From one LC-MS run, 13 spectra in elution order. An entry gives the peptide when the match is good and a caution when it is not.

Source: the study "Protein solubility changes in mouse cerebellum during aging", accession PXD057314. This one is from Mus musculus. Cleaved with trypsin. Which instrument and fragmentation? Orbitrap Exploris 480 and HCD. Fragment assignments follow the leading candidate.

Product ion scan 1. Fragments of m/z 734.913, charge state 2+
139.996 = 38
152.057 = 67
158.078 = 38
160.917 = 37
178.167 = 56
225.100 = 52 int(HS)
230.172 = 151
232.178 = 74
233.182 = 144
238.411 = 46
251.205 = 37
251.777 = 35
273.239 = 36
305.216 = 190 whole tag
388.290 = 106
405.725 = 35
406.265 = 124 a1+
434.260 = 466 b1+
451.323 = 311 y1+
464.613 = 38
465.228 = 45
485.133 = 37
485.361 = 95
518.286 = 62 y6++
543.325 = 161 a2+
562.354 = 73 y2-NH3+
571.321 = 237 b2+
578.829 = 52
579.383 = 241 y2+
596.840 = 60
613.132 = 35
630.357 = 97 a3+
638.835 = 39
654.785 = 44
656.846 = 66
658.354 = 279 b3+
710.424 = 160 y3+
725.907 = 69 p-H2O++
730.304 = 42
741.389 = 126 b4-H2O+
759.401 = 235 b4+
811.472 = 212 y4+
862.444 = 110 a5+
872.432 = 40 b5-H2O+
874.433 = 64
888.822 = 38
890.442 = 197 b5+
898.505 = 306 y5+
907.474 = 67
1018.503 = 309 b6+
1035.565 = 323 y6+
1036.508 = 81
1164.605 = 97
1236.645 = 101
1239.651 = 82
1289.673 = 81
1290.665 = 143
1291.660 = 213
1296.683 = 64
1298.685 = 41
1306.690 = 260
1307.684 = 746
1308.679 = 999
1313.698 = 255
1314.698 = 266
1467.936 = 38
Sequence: (+304.21)-EHSTMQK(+304.21)
Confidence: very strong, 99%
Calculated monoisotopic mass: 1467.8001 Da

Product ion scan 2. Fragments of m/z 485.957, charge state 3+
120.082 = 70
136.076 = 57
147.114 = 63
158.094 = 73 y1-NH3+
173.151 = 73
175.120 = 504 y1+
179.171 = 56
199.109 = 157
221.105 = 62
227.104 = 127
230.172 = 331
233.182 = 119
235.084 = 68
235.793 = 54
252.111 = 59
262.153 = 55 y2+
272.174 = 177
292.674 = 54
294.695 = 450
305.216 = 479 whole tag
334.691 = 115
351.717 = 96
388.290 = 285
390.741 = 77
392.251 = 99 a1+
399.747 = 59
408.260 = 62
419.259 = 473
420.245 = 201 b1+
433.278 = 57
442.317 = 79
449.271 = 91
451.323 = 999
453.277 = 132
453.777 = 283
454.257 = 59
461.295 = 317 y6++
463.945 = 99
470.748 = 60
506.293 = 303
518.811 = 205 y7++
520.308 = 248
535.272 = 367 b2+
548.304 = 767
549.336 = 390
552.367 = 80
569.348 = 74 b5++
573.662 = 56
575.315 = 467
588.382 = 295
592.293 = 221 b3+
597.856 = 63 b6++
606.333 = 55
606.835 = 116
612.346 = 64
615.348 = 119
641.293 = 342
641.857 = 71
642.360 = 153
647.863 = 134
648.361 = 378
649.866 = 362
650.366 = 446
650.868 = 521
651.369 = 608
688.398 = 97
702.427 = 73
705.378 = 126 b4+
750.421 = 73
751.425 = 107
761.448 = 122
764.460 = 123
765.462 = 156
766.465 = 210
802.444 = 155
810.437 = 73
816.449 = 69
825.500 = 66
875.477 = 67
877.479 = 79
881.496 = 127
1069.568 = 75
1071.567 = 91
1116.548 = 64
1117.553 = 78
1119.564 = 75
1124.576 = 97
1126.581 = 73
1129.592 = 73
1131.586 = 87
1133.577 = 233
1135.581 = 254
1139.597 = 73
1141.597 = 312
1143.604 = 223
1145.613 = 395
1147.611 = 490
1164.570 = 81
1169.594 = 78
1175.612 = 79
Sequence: (+304.21)-DDGLK(+304.21)GSR
Confidence: strong, 90%
Calculated monoisotopic mass: 1454.8338 Da

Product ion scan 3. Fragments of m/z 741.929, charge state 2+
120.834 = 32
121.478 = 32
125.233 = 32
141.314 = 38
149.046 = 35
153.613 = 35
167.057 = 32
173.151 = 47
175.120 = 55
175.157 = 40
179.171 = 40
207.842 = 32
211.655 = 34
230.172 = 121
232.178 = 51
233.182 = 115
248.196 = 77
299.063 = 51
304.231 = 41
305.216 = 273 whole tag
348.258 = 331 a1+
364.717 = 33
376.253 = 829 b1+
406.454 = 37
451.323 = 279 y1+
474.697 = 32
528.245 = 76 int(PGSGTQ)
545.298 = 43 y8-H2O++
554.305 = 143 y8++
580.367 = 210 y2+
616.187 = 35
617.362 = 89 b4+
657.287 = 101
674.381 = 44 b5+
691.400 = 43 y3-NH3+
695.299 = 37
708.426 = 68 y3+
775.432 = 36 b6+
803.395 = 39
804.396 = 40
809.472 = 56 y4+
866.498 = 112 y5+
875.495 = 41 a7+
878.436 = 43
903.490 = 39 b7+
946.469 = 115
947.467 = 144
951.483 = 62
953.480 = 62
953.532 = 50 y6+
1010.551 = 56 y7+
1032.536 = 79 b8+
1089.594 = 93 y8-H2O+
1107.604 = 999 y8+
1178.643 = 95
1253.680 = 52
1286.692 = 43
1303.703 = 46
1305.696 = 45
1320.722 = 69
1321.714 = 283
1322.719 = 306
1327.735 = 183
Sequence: (+304.21)-APGSGTQEK(+304.21)
Confidence: very strong, 99%
Calculated monoisotopic mass: 1481.8335 Da

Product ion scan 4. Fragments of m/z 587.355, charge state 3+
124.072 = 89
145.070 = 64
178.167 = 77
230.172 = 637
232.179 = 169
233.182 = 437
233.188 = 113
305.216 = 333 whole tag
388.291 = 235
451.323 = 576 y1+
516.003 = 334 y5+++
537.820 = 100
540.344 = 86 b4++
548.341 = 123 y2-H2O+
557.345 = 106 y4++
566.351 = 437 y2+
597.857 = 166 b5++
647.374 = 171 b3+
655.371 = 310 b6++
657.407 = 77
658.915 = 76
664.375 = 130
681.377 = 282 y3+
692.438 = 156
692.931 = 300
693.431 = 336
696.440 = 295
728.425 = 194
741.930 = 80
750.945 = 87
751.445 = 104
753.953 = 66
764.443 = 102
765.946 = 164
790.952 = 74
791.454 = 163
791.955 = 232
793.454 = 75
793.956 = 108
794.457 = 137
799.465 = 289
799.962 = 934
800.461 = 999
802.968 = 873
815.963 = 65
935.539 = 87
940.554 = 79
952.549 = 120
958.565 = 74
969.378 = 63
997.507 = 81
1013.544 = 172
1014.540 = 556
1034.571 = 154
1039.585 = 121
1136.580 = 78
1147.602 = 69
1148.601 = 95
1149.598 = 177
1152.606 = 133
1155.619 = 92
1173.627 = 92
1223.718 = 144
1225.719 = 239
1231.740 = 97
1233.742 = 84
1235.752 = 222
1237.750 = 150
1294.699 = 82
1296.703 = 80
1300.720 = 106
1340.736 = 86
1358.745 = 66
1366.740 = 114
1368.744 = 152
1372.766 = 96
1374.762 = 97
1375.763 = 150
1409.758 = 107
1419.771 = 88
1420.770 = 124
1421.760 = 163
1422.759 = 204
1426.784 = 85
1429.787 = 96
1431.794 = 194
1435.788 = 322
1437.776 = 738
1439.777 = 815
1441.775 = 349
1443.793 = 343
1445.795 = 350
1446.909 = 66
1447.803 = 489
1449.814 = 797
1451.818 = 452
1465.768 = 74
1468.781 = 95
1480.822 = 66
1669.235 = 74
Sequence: (+42.01)-GDK(+304.21)K(+304.21)DDK(+304.21)
Confidence: strong, 90%
Calculated monoisotopic mass: 1759.0297 Da

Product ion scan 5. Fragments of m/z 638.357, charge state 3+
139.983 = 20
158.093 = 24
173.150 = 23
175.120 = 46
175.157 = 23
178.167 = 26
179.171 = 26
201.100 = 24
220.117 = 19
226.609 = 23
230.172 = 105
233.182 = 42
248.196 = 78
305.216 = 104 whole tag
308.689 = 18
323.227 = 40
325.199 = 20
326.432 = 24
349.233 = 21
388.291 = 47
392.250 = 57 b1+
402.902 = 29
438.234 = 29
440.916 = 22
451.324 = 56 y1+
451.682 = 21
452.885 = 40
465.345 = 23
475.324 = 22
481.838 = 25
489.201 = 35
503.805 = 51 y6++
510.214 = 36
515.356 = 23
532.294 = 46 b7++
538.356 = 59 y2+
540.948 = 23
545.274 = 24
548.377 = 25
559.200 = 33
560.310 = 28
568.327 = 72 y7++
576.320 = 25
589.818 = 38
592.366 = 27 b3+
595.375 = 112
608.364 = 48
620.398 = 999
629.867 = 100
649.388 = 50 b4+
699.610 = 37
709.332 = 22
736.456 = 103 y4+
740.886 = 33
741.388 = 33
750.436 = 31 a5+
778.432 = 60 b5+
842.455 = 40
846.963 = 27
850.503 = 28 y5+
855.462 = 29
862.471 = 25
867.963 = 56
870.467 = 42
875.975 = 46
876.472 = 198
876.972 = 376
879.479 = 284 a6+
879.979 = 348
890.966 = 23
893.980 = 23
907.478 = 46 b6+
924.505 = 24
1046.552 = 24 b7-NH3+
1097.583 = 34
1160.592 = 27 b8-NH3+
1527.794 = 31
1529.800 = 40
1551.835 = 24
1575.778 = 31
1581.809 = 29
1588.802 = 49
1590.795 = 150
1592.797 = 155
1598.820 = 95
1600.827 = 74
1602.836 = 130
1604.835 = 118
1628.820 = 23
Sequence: (+304.21)-SSLGEERNPTSK(+304.21)
Confidence: strong, 90%
Calculated monoisotopic mass: 1912.0511 Da

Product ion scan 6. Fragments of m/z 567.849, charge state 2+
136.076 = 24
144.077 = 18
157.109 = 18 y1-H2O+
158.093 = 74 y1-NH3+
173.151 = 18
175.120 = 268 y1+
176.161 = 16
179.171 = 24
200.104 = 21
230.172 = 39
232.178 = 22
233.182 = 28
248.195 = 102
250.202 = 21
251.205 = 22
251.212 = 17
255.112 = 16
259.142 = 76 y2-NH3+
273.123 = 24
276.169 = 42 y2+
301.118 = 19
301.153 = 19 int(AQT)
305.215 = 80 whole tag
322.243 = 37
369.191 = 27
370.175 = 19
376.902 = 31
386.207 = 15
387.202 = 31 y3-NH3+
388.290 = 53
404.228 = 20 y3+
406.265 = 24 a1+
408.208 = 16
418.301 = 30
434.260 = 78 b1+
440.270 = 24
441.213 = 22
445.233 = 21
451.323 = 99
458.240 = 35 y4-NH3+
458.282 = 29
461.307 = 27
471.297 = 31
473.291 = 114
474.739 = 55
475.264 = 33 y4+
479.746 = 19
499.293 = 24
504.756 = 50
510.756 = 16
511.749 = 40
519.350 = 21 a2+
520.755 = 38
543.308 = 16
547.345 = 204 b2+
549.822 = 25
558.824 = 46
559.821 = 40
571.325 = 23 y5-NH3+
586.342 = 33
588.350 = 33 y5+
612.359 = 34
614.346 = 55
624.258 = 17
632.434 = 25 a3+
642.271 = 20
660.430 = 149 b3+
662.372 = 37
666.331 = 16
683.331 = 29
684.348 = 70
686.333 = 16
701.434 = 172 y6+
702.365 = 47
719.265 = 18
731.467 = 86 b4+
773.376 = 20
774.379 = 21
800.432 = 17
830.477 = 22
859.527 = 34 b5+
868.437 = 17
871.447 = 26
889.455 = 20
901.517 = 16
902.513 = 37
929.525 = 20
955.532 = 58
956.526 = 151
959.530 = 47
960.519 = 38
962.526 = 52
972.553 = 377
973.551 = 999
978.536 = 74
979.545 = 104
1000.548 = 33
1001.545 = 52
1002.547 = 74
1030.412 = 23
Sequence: (+304.21)-ELIAQTR
Confidence: weak, 50%
Competing matches: (+304.21)-EILAQTR (weak, 50%)
The I/L forms fit the peaks equally well.

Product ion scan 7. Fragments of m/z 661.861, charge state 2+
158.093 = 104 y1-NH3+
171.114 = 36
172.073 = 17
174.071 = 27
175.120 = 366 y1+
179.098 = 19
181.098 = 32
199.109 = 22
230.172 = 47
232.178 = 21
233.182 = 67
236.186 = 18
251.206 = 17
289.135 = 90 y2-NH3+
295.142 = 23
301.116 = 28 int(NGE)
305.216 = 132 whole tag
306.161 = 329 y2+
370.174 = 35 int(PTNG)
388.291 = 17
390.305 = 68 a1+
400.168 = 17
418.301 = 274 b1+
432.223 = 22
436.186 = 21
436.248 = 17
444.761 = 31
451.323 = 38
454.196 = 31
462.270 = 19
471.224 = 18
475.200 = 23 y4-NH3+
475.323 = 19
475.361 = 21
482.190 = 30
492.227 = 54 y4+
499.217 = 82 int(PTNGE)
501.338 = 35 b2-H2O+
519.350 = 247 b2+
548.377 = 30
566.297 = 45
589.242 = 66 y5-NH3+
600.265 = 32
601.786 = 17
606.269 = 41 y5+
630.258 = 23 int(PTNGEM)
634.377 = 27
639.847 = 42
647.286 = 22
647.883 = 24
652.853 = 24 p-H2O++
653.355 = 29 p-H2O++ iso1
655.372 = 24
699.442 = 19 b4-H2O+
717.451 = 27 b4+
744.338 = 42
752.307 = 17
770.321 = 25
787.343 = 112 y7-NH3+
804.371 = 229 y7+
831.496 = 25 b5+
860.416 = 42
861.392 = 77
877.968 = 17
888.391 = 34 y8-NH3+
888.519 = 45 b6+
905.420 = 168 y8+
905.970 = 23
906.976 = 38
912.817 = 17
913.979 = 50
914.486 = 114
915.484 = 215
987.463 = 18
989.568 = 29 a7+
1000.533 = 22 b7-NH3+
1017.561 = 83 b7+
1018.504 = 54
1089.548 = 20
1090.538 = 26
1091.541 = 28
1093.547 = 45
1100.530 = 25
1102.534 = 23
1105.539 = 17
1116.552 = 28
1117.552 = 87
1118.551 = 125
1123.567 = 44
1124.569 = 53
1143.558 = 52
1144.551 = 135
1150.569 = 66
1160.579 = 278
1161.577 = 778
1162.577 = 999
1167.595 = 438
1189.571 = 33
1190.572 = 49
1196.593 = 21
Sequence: (+304.21)-LTPTNGEMR
Confidence: very strong, 99%
Calculated monoisotopic mass: 1321.6985 Da

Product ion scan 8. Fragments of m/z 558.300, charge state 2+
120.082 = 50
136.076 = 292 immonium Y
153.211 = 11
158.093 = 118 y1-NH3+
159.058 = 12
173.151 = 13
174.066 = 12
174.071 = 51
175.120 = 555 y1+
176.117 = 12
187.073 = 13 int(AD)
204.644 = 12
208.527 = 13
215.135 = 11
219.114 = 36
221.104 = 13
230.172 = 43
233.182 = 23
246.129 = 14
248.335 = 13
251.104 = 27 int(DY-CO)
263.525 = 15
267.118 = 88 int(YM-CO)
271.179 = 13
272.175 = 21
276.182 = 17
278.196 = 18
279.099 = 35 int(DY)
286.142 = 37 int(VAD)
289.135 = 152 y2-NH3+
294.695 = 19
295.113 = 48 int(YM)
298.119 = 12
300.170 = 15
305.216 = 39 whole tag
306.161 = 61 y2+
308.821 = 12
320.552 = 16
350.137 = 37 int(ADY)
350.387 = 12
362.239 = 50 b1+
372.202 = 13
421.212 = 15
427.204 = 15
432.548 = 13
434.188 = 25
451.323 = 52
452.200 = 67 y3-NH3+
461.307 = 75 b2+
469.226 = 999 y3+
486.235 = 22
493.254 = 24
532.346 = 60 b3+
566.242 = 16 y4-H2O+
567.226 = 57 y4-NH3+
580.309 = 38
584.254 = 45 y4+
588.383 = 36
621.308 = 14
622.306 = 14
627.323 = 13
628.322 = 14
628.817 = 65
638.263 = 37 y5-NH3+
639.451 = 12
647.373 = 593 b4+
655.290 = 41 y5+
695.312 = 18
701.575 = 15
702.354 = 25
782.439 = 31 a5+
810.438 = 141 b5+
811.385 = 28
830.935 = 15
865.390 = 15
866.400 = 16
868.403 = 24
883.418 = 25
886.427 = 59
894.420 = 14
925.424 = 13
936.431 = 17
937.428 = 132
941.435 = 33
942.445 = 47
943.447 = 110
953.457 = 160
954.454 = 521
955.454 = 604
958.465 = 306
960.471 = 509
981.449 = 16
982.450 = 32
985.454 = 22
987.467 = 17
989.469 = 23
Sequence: (+304.21)-GVADYMR
Confidence: very strong, 99%
Calculated monoisotopic mass: 1114.5766 Da

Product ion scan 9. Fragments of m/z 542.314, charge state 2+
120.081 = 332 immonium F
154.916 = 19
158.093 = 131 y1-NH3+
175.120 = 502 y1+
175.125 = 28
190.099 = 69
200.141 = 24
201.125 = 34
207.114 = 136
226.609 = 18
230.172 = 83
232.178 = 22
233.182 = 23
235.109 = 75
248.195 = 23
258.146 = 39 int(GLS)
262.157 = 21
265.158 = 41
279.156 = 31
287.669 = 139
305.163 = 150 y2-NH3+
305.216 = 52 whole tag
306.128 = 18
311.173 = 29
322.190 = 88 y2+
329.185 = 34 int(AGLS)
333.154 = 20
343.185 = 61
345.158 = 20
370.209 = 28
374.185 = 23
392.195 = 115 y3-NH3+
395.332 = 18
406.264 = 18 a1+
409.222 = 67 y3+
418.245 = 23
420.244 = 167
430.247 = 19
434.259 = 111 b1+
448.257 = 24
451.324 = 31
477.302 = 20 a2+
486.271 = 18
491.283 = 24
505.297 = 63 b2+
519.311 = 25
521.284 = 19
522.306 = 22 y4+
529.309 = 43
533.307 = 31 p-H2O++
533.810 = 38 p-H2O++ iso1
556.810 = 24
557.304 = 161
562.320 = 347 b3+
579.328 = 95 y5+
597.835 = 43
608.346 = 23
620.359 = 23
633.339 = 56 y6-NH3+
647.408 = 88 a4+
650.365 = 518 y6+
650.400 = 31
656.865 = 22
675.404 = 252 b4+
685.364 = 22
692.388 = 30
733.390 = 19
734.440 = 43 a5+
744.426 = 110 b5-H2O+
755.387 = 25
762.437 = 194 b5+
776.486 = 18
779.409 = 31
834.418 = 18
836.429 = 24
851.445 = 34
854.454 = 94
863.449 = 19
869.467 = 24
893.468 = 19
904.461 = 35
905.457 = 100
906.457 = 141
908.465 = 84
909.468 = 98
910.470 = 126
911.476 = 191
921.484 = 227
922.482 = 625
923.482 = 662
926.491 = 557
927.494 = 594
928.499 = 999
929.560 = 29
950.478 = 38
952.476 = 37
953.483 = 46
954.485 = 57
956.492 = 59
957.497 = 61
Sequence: (+304.21)-EAGLSFR
Confidence: very strong, 99%
Calculated monoisotopic mass: 1082.6045 Da

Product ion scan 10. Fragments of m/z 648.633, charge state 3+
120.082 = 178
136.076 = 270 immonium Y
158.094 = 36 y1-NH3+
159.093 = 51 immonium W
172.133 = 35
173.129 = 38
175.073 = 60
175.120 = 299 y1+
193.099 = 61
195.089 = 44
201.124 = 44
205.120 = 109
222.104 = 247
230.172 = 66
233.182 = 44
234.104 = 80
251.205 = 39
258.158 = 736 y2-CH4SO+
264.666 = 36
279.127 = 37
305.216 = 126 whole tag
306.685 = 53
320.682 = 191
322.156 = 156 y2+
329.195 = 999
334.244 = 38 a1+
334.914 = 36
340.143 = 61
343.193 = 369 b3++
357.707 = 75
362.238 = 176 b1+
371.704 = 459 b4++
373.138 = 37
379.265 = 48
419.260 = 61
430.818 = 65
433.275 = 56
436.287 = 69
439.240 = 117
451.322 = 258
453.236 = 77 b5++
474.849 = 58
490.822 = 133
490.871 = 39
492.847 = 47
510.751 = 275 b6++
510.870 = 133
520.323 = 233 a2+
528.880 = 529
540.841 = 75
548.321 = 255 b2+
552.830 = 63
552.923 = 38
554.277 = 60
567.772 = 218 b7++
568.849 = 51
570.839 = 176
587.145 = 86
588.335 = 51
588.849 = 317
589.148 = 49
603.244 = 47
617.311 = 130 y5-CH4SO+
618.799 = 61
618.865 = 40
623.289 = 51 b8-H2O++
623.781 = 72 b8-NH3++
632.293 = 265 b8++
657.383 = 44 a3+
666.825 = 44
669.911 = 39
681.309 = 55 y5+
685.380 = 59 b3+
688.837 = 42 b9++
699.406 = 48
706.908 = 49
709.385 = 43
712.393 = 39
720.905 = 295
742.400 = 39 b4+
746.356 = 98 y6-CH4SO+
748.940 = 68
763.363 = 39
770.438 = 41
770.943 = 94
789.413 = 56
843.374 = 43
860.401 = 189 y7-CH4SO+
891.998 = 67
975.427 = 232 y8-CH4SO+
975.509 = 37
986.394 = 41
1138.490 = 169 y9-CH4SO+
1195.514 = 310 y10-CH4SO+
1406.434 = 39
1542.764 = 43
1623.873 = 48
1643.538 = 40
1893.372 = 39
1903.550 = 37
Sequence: (+304.21)-GWHGYDNELMDM(+15.99)R
Confidence: very strong, 98%
Calculated monoisotopic mass: 1942.8627 Da

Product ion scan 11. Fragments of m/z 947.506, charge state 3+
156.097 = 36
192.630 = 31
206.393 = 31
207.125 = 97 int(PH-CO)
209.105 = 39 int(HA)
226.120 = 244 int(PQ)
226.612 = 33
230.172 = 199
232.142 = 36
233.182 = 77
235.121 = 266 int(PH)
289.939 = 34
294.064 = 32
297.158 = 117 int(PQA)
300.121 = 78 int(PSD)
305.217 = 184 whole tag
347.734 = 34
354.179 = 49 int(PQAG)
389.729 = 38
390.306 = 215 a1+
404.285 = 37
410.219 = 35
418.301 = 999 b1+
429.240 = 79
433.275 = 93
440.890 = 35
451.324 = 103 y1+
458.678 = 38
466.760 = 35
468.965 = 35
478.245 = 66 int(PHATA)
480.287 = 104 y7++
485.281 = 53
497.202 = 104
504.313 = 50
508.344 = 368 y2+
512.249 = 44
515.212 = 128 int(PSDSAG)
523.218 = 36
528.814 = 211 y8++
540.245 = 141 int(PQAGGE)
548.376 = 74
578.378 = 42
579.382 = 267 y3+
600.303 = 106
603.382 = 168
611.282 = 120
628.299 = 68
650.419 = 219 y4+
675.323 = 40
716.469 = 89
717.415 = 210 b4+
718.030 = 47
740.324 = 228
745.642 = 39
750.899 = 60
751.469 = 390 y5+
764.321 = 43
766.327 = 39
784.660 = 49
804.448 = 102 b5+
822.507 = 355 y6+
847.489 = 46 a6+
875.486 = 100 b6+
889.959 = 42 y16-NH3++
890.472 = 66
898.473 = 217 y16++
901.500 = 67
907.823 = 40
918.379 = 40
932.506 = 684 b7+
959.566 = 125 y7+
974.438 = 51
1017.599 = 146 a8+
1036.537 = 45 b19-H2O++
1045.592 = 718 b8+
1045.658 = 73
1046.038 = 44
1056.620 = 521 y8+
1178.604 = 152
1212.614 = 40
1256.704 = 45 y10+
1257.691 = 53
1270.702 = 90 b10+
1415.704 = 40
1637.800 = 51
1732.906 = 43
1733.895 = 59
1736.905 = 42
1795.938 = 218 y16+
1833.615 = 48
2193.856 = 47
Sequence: (+304.21)-LPSDSAGIPQAGGEAEPHATAAGK(+304.21)
Confidence: strong, 90%
Calculated monoisotopic mass: 2839.4961 Da

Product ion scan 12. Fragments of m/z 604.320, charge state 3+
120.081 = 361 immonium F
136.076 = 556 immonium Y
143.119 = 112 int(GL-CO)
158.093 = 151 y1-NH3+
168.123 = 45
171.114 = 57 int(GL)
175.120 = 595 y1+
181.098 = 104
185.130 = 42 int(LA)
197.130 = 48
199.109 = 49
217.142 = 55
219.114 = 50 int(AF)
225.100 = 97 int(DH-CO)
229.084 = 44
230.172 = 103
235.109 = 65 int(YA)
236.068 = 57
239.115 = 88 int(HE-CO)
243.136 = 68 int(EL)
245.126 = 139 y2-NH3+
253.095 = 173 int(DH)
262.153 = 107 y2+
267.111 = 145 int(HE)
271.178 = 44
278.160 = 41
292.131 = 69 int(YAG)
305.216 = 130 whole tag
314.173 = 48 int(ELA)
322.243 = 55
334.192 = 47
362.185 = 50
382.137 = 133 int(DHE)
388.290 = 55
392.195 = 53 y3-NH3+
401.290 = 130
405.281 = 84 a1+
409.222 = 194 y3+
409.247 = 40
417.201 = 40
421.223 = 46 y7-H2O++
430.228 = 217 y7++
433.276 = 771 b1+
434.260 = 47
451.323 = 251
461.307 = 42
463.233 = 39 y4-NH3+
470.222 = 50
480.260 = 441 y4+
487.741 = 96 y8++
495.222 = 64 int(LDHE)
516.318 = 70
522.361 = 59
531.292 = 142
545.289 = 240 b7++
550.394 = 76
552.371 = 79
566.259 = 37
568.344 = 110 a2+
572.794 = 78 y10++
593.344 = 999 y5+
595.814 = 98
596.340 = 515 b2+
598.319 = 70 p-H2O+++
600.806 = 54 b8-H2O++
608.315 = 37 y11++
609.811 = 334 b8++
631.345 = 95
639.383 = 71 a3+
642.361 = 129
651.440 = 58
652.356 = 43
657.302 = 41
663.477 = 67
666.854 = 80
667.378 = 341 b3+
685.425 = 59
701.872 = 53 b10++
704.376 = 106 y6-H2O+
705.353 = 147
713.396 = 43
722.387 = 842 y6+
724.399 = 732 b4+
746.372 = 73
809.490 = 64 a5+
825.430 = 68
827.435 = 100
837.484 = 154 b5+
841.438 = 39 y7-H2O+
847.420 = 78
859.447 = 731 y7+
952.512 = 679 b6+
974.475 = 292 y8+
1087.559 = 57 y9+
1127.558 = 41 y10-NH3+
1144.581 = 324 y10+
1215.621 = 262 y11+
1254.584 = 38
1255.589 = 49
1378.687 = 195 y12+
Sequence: (+304.21)-QYAGLDHELAFSR
Confidence: very strong, 99%
Calculated monoisotopic mass: 1809.9334 Da

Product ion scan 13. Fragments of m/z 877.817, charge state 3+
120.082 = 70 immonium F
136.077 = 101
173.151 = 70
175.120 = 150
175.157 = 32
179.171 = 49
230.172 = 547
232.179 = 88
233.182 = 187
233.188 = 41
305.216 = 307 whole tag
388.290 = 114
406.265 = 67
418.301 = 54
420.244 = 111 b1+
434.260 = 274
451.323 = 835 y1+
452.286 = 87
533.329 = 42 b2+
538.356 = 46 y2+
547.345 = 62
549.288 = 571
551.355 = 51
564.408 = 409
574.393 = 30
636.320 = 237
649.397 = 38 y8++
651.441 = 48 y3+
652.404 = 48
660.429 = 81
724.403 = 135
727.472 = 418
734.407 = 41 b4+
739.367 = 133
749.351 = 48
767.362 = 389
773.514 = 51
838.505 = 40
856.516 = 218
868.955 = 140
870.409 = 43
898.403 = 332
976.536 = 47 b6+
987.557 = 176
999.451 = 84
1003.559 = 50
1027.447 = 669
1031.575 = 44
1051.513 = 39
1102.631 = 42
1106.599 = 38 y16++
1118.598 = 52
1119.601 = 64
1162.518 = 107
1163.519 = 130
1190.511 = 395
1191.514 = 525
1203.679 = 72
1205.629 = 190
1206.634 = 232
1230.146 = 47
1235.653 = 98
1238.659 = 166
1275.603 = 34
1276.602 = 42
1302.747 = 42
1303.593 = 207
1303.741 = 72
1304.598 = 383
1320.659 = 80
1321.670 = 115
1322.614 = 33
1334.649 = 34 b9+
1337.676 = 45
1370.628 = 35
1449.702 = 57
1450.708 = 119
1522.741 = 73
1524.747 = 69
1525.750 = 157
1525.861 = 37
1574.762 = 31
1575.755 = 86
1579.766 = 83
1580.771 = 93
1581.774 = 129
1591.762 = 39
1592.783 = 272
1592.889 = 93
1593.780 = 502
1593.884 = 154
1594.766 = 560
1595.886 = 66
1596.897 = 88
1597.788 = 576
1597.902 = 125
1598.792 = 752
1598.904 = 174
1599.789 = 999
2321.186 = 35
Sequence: (+304.21)-DISNLEENDETRFILSK(+304.21)
Confidence: strong, 90%
Calculated monoisotopic mass: 2630.4049 Da
Likely co-fragmented peptide: (+304.21)-EDSMMEYLK(+304.21), 2+, precursor 877.46. Ions: b2+ 549.29, y2+ 564.41, b3+ 636.32, y3+ 727.47, b4+ 767.36, y4+ 856.52, b5+ 898.40, y5+ 987.56, b6+ 1027.45, y6+ 1118.60, b7+ 1190.51, y7+ 1205.63, b8+ 1303.59, y8+ 1320.66